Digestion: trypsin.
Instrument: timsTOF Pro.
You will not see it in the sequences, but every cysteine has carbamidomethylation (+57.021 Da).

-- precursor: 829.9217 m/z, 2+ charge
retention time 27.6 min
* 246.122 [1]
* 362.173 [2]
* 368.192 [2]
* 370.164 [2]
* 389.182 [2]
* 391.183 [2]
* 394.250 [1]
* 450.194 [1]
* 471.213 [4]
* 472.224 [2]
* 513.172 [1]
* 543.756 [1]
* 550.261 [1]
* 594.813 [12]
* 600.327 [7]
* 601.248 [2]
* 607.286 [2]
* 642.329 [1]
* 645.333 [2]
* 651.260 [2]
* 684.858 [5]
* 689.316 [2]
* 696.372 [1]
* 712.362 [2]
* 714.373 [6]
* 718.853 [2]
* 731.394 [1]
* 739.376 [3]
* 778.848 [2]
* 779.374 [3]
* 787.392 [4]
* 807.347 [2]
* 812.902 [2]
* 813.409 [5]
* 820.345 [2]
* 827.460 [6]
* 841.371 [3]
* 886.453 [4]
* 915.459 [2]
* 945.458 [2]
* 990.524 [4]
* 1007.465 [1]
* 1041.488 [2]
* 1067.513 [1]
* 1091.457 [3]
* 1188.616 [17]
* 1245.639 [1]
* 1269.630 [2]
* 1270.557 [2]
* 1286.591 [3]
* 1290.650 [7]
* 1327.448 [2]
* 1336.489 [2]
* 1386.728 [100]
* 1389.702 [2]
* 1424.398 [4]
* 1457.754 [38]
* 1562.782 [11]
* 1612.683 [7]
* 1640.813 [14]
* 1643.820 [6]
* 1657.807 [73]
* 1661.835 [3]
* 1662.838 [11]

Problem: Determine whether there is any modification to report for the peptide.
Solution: Nope.

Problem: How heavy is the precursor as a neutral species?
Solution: The m/z less the proton mass (1.00728), all multiplied by 2, is 1657.829 Da.

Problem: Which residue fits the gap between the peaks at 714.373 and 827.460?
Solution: gap=113.087; residue=leucine or isoleucine (L/I); residue mass=113.084

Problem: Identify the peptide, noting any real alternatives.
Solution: SNAPTPTYINPLDQK
Confidence in the match: firm

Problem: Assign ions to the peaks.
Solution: 370.164: b4 | 471.213: b5 | 550.261: b6-H2O | 594.813: y10^2 | 600.327: y5 | 645.333: y11^2 | 684.858: y12-H2O^2 | 696.372: y6-H2O | 714.373: y6 | 827.460: y7 | 945.458: b9 | 990.524: y8 | 1041.488: b10-H2O | 1188.616: y10 | 1269.630: b12 | 1386.728: y12 | 1457.754: y13

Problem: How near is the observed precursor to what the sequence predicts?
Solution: The m/z should be 829.9229 in theory, so the error is -1.4 ppm.